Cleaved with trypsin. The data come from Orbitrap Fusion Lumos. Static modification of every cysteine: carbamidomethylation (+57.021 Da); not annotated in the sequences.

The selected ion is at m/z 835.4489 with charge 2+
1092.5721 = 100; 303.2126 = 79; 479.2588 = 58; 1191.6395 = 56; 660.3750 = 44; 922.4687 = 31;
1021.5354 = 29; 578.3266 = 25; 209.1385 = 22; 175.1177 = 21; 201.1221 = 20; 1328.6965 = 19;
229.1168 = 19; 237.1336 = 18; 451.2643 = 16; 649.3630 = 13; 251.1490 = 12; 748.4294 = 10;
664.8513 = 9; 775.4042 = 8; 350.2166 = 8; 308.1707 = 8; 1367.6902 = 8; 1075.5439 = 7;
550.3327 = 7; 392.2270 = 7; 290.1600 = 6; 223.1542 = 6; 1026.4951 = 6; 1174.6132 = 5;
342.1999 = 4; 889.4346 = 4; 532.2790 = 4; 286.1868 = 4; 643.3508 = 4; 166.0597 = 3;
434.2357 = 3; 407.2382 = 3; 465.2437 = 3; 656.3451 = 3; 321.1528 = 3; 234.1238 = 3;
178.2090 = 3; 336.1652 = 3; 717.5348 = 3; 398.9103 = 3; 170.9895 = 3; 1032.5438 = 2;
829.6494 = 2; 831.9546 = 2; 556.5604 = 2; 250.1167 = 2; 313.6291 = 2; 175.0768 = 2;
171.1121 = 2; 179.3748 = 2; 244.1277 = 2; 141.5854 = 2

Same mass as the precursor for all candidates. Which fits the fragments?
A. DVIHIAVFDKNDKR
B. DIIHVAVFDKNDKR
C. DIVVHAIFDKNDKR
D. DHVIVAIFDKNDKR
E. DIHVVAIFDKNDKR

Best fit: B
Count the b and y ions that match: 13 for A, 18 for B, 9 for C, 9 for D and 10 for E.

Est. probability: 99%
Fragment matches: {"175.1177": "y1", "303.2126": "y2", "532.2790": "y4", "660.3750": "y5", "775.4042": "y6", "922.4687": "y7", "1021.5354": "y8", "1092.5721": "y9", "1191.6395": "y10", "1328.6965": "y11", "664.8513": "y11^2", "229.1168": "b2", "342.1999": "b3", "479.2588": "b4", "578.3266": "b5", "649.3630": "b6", "748.4294": "b7", "1367.6902": "b12", "286.1868": "y2-17", "643.3508": "y5-17", "1075.5439": "y9-17", "1174.6132": "y10-17", "656.3451": "y11-17^2", "201.1221": "a2", "451.2643": "a4", "550.3327": "a5", "171.1121": "internal VA", "209.1385": "internal HV-28", "223.1542": "internal IH-28", "237.1336": "internal HV", "244.1277": "internal DK", "251.1490": "internal IH", "308.1707": "internal HVA", "350.2166": "internal IHV", "407.2382": "internal HVAV"}